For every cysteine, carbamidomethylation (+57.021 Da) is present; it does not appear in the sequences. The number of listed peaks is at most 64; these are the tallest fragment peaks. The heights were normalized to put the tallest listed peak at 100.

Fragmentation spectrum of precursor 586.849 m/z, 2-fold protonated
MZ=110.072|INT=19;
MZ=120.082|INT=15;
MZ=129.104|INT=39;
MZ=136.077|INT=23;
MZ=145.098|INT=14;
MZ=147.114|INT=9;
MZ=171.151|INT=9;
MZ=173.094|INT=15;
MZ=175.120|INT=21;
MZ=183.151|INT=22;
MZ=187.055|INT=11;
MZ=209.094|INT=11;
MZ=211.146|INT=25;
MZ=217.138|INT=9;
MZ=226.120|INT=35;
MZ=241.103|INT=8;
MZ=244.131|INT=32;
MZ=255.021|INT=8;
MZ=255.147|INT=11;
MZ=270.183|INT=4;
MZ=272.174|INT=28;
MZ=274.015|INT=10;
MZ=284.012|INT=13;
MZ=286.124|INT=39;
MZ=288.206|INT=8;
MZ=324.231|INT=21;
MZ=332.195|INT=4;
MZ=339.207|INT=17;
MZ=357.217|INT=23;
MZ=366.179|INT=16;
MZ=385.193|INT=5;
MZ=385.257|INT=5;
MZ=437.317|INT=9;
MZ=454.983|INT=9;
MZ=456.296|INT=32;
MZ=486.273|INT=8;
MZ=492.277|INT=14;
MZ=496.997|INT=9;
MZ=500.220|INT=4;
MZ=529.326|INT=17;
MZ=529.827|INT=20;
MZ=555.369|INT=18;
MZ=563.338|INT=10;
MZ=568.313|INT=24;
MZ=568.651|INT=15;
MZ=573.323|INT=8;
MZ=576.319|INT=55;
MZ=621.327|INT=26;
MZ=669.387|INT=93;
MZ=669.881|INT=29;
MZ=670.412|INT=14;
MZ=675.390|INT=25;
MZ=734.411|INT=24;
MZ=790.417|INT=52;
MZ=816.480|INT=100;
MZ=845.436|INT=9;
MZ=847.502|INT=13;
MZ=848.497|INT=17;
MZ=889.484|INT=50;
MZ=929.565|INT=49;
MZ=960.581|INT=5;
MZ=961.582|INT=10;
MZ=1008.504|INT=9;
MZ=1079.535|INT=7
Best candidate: DKIFNVAIPR
Confidence: 0.99
Calculated mass: 1171.6713 Da
Share of listed intensity explained: 30%
Cleavages seen: 7 of 9
From protein: F-box only protein 3 (FBXO3, Q9UK99)
Position in protein: 389-398
Observed mass: 1171.683 Da
Order taken from the database: D1-K2, F4-N5
Ions assigned: {"816.480": "y7+", "929.565": "y8+", "226.120": "b2-H2O+", "244.131": "b2+", "456.296": "y4+", "272.174": "y2+", "357.217": "b3+", "175.120": "y1+", "555.369": "y5+", "339.207": "b3-H2O+", "120.082": "imm(F)", "255.147": "y2-NH3+", "486.273": "b4-H2O+", "385.257": "y3+"}

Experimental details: The sample was obtained from Homo sapiens. The protease here was trypsin. Ions fragmented via HCD.